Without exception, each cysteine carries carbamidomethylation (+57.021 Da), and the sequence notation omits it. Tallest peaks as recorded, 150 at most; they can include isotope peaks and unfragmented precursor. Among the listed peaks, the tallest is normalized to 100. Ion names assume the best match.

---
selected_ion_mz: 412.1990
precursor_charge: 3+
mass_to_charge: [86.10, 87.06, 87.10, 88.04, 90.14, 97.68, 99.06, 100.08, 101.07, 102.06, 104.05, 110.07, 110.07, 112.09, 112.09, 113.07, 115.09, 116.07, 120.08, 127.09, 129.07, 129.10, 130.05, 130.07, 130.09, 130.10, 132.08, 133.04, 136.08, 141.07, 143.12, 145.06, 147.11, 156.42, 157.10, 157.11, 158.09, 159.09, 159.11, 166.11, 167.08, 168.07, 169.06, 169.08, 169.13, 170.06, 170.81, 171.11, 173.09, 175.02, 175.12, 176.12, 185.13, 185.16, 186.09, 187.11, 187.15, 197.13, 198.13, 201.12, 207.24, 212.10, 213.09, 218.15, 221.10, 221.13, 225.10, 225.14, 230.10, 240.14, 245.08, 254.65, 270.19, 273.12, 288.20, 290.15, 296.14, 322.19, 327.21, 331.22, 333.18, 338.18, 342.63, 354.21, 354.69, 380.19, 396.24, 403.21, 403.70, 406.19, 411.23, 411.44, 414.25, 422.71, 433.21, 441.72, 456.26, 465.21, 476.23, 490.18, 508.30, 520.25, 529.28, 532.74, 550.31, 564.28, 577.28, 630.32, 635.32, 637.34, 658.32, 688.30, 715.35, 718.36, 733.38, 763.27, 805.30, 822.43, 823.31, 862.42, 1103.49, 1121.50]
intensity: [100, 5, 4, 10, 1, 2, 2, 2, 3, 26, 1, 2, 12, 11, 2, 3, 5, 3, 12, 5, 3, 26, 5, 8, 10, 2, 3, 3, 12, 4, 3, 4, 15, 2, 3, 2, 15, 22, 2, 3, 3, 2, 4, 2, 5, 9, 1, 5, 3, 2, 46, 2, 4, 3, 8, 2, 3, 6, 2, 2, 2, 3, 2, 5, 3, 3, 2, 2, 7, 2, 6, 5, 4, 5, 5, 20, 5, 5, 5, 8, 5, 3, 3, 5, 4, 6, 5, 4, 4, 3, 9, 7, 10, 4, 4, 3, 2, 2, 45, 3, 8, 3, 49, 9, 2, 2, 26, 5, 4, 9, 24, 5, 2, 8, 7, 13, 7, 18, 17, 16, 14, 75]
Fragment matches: [(86.10, "immonium L/I"), (87.10, "immonium L/I isotope"), (88.04, "immonium D"), (102.06, "immonium E"), (112.09, "immonium R-NH3"), (127.09, "b2-NH3++"), (143.12, "IG-CO internal"), (145.06, "GS internal"), (157.11, "y1-H2O"), (158.09, "y1-NH3"), (159.09, "immonium W"), (171.11, "IG internal"), (175.12, "y1"), (176.12, "y1 isotope"), (230.10, "y3-NH3++"), (245.08, "DE internal"), (270.19, "b2"), (273.12, "y2-NH3"), (290.15, "y2"), (327.21, "b3"), (396.24, "b4-H2O"), (406.19, "prec-H2O+++"), (414.25, "b4"), (476.23, "y3"), (529.28, "b5"), (577.28, "y4"), (630.32, "a6"), (658.32, "b6"), (688.30, "y5-H2O")]
Potential peptides:
1) RIGSDETWDR (very strong)
Chemical formula: C51H79N17O19 | Intensity explained: 47% | Cleavages seen: 8 of 9 | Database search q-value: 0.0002

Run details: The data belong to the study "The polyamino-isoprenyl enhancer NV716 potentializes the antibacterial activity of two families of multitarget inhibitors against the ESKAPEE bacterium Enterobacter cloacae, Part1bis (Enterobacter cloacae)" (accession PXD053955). Sampled organism(s): Enterobacter cloacae. Sample conditions: strain: ATCC 23355; material: cell lysate; extract: streptavidin enrichment of click-labelled proteins. The sample was digested using trypsin. The data come from Q Exactive Plus. Multiply charged fragments may be listed at their singly charged m/z, since the data were charge-deconvoluted.